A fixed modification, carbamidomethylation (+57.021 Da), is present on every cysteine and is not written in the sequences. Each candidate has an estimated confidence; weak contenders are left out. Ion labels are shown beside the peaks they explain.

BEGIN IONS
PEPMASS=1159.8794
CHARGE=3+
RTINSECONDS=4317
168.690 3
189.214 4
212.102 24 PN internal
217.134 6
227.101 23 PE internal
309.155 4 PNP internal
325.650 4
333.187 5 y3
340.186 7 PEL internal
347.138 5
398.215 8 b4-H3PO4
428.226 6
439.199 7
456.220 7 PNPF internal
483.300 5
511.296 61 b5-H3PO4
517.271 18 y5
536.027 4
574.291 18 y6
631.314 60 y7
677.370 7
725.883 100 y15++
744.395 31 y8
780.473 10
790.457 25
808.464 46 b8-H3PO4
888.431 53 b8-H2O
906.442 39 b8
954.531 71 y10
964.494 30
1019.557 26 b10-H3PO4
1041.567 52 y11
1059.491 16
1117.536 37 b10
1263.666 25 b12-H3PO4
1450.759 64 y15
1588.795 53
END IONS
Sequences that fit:
- RATS(ph)LPSIPNPFPELCS(ph)PPSQSPILGGPSSAR - 60%
- RAT(ph)SLPSIPNPFPELCS(ph)PPSQSPILGGPSSAR - 25%
Protein: Growth factor receptor-bound protein 7 (GRB7, Q14451)
Protein positions: 60-91
Taxon: Homo sapiens

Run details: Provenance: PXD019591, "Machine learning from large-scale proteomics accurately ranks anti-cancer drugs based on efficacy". Sample: Homo sapiens. Conditions of this sample: material: cancer cell line. The proteins had been digested by trypsin. The instrument was Q Exactive Plus.